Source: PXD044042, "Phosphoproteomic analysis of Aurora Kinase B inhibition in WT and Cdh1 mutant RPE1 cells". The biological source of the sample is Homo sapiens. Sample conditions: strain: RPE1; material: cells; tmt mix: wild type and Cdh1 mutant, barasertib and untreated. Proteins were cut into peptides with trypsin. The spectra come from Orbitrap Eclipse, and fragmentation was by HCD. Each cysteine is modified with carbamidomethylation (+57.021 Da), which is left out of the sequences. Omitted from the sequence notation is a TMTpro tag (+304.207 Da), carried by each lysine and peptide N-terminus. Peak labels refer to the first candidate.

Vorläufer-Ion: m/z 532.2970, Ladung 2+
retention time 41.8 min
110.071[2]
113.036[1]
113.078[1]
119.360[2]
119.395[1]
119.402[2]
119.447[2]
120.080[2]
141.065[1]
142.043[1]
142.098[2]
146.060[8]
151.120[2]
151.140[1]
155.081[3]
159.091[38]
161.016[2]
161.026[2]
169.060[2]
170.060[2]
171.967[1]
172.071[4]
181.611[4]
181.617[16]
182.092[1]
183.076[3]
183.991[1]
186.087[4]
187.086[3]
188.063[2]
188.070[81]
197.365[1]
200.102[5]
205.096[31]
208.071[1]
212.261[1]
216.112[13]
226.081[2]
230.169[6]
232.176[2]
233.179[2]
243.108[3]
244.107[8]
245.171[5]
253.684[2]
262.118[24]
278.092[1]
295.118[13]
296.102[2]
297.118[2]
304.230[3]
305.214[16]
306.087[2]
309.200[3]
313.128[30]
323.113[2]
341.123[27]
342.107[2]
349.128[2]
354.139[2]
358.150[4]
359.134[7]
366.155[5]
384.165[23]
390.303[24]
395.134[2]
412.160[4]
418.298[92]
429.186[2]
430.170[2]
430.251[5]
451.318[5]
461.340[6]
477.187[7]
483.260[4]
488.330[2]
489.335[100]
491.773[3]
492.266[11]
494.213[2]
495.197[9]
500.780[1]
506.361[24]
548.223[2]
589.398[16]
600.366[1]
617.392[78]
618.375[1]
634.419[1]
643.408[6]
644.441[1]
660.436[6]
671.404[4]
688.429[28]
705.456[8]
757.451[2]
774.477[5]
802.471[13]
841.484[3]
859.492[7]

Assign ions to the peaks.
y1	205.096
y2	262.118
b1	418.298
b2	489.335
b3	617.392
b4	688.429
b5	802.471
b6	859.492
y1-H2O	187.086
y2-H2O	244.107
y3-H2O	358.150
y3-NH3	359.134
y4-H2O	429.186
y4-NH3	430.170
b3-NH3	600.366
b4-NH3	671.404
b6-H2O	841.484
a1	390.303
a2	461.340
a3	589.398
a4	660.436
a5	774.477
int. NG	172.071
int. AN	186.087
int. AQ	200.102
int. ANG	243.108
immonium W	159.091
whole tag	305.214

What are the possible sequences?
1) LAQANGW 99%